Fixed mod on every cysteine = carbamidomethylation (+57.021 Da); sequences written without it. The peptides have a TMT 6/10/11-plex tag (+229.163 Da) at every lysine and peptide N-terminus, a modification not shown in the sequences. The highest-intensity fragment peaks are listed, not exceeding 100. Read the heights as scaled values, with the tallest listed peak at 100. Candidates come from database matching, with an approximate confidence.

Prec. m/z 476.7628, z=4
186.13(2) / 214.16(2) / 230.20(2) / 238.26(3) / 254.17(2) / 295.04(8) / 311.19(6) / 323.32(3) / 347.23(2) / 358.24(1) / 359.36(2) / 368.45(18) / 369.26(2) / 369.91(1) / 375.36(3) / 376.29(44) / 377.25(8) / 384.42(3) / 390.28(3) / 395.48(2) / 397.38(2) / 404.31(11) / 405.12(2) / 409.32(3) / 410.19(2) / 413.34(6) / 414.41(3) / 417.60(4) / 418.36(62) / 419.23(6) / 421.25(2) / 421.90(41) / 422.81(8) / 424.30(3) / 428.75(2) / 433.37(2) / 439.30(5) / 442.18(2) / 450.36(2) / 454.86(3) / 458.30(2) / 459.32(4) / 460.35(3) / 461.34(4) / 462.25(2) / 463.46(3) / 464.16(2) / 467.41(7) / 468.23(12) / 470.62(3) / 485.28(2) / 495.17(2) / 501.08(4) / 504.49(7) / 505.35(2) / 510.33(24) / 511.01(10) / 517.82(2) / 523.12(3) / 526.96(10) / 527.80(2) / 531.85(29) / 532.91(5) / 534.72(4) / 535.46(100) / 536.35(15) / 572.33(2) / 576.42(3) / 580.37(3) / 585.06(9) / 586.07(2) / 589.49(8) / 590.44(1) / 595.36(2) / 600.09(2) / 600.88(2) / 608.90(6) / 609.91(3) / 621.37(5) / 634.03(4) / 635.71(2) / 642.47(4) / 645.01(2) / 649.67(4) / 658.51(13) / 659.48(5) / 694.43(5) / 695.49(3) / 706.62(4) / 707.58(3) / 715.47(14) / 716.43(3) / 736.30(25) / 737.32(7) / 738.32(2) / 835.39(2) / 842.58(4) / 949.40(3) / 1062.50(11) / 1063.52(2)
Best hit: SSGCDVNLPGVNVK
Certainty: high, 99%
Modified residues: only the fixed ones
Formula: C75[13C]8H140N20[15N]2O26S
Theoretical neutral mass: 1903.0239 Da
Matched intensity: 59%
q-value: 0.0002
Source protein: Neuroblast differentiation-associated protein AHNAK (AHNAK, Q09666)
Residues the ladder does not order: S1-S2, P9-V11
Ions assigned:
m/z 376.29: y_1
m/z 589.49: y_3
m/z 842.58: y_6
m/z 421.90: y_6 2+
m/z 535.46: y_8 2+
m/z 585.06: y_9 2+
m/z 642.47: y_10 2+
m/z 404.31: b_2
m/z 461.34: b_3
m/z 621.37: b_4
m/z 736.30: b_5
m/z 418.36: b_6 2+
m/z 949.40: b_7
m/z 1062.50: b_8
m/z 531.85: b_8 2+
m/z 658.51: b_11 2+
m/z 715.47: b_12 2+
m/z 526.96: y_8-NH3 2+
m/z 433.37: a_3
m/z 377.25: y_1 isotope
m/z 405.12: b_2 isotope
m/z 590.44: y_3 isotope
m/z 737.32: b_5 isotope
m/z 1063.52: b_8 isotope

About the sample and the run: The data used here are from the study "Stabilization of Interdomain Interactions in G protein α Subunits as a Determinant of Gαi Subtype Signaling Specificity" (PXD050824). Organism: Homo sapiens. Protease: trypsin. Mass spectrometer Orbitrap Fusion, fragmentation CID. Fragments were measured at unit resolution, so match them within 0.5 m/z.